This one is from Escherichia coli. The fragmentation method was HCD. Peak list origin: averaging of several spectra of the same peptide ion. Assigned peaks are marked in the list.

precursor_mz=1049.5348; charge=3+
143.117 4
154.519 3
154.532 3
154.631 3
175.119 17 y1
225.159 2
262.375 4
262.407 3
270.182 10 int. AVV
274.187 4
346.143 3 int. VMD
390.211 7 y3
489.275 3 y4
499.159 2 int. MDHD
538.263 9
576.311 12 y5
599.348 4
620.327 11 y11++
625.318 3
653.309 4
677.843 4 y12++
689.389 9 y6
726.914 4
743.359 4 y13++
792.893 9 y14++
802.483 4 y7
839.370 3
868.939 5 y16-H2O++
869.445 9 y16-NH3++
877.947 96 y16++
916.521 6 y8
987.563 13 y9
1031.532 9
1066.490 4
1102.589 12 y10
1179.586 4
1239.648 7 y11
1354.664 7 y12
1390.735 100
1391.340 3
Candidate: YIVALDQGTTSSRAVVMDHDANIISVSQR, 0.99
Calculated monoisotopic mass: 3145.5826 Da | Matched intensity: 59% | Taxon: Escherichia coli | Residues the ladder does not order: Y1-R13, A14-V15, S27-Q28